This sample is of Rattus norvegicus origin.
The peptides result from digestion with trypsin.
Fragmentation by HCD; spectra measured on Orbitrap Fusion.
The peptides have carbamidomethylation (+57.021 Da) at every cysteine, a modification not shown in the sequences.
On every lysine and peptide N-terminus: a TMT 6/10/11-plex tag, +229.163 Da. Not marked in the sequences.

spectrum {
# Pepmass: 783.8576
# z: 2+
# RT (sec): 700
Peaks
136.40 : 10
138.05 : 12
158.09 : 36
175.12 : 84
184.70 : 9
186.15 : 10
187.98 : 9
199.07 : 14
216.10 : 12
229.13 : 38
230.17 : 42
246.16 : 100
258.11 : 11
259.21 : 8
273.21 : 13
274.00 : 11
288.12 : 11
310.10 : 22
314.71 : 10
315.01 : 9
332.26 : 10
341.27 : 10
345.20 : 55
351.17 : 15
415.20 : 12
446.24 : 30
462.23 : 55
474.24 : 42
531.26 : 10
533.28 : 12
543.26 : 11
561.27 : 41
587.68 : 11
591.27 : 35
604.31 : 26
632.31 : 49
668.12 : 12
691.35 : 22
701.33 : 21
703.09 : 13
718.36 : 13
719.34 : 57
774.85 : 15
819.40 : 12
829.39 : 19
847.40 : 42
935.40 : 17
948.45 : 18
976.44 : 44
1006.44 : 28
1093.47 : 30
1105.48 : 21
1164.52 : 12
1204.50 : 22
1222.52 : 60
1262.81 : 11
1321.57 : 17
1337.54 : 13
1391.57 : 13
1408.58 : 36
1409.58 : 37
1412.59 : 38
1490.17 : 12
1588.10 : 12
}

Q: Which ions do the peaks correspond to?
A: y1 = 175.12; y2 = 246.16; y4 = 462.23; y5 = 591.27; y8 = 935.40; y9 = 1006.44; y10 = 1093.47; y11 = 1222.52; b1 = 345.20; b2 = 474.24; b3 = 561.27; b4 = 632.31; b5 = 719.34; b6 = 847.40; b7 = 976.44; b8 = 1105.48; b10 = 1321.57; y1-NH3 = 158.09; y2-NH3 = 229.13; y11-H2O = 1204.50; b3-H2O = 543.26; b5-H2O = 701.33; b6-H2O = 829.39; a2 = 446.24; a3 = 533.28; a4 = 604.31; a5 = 691.35; a6 = 819.40; a7 = 948.45; precursor-H2O++ = 774.85; internal-SQ = 216.10; internal-QE = 258.11; internal-ESA = 288.12; intact tag = 230.17

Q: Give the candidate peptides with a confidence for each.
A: DESASQEESEAR
Confidence in the match: 99%
Not ruled out: none

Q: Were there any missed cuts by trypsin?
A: Count: 0.

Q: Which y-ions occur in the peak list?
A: y1, y2, y4, y5, y8, y9, y10 and y11.